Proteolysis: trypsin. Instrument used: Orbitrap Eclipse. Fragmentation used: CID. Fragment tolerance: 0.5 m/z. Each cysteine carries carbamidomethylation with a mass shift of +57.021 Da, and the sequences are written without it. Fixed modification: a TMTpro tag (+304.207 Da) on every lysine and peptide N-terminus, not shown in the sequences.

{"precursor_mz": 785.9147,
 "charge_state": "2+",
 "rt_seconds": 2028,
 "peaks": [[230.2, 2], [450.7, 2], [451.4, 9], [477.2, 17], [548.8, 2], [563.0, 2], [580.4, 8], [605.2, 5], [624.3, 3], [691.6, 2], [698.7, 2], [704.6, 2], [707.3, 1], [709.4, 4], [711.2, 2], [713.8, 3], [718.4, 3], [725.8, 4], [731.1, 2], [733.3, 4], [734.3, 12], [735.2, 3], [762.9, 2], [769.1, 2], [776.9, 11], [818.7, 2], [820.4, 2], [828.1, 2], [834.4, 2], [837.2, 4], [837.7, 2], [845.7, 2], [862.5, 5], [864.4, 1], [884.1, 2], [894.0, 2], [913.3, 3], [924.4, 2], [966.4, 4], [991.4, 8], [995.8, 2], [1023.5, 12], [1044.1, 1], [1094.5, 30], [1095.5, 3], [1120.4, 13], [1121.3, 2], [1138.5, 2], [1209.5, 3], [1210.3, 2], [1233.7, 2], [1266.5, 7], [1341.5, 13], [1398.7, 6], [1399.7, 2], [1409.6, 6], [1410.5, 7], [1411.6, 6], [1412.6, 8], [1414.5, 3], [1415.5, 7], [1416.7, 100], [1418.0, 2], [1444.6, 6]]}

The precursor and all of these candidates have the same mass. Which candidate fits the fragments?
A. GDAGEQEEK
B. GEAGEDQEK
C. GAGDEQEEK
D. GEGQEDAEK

A.

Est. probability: 99%
Fragment ions: {"y7": 1094.5, "b2": 477.2, "b8": 1120.4, "y6": 1023.5, "b5": 734.3, "precursor-H2O++": 776.9, "y1": 451.4, "b7": 991.4, "y2": 580.4, "b6": 862.5, "b4": 605.2, "y5": 966.4, "y3": 709.4, "y7 M+1": 1095.5, "y8": 1209.5, "b5 M+1": 735.2, "a6": 834.4, "b8 M+1": 1121.3}